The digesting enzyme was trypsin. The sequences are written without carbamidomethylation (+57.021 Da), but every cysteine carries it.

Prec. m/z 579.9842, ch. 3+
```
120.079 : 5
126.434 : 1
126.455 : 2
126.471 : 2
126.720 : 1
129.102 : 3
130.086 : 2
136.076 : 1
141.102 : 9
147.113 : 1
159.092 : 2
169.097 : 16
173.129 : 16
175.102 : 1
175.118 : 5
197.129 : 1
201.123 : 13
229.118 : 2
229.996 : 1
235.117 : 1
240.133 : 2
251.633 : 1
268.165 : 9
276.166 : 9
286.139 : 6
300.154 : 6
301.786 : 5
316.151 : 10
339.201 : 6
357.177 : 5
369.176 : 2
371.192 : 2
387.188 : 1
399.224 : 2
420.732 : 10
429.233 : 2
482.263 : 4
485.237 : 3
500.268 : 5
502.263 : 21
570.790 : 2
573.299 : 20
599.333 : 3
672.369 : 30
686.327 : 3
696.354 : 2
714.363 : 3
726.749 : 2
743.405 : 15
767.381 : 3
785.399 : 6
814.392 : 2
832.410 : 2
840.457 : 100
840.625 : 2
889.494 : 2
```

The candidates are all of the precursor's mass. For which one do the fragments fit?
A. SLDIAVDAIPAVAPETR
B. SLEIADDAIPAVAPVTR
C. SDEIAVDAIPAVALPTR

Option A.

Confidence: 0.99
Fragment assignments: 840.46: y8 | 672.37: y6 | 502.26: y4 | 573.30: y5 | 169.10: PA internal | 173.13: a2 | 743.41: y7 | 201.12: b2 | 316.15: b3 | 420.73: y8 2+ | 268.17: PAV internal | 141.10: PA-CO internal | 276.17: y2 | 300.15: DIA internal | 785.40: b8 | 339.20: PAVA internal | 286.14: AVD internal | 175.12: y1 | 500.27: b5 | 357.18: AVDA internal | 482.26: b5-H2O | 714.36: b7 | 485.24: y4-NH3 | 767.38: b8-H2O | 599.33: b6 | 696.35: b7-H2O | 229.12: LD internal | 429.23: b4 | 399.22: DIAV internal | 251.63: y4 2+